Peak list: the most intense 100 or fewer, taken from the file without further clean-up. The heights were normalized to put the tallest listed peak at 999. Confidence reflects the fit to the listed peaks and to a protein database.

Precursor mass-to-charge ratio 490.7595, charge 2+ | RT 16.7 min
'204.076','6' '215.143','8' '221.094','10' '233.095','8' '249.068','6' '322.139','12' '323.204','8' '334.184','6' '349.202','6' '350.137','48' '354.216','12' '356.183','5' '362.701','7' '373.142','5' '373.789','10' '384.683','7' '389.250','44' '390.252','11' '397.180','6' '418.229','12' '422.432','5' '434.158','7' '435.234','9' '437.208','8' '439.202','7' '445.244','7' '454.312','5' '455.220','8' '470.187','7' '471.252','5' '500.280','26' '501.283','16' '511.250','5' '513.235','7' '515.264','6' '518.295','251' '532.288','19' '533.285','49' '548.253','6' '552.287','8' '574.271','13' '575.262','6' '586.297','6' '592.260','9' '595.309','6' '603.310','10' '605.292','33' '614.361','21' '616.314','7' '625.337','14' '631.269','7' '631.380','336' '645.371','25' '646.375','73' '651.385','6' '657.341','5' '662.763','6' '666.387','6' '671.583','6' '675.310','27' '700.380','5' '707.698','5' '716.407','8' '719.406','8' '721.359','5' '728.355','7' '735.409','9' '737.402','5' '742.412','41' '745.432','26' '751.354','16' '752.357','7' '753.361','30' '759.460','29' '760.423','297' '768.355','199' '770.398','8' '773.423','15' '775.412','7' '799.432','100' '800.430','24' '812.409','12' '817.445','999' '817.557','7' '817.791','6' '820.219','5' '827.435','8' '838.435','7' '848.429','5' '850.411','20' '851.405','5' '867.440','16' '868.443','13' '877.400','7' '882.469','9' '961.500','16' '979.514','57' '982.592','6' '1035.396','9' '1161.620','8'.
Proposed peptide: YGEIETLR
Conf.: 98%
Modifications: none
Elemental formula: C43H69N11O15
Precursor mass error: +7.1 ppm
Backbone bonds with an ion: 5 of 7
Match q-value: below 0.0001
Neutral mass: 979.504 Da
Order not shown by the fragments: T6-R8
Fragment ions: 221.094 b2+, 322.139 a3+, 350.137 b3+, 389.250 y3+, 390.252 y3+ isotope, 500.280 y4-H2O+, 501.283 y4-H2O+ isotope, 518.295 y4+, 592.260 b5+, 631.380 y5+, 742.412 y6-H2O+, 760.423 y6+, 799.432 y7-H2O+, 800.430 y7-H2O+ isotope, 817.445 y7+

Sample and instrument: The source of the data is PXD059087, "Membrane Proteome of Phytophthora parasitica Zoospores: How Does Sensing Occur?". Sample: Phytophthora nicotianae. Sample details: material: zoospore flagella membrane fraction; time: zoospore stage; medium: V8 liquid medium, then 2% water agar for 7 days, zoospores released in water; extract: membrane-enriched (Mem-PER), SDS-PAGE gel band in-gel tryptic digest. Cleaved with trypsin. Acquisition instrument: timsTOF Pro.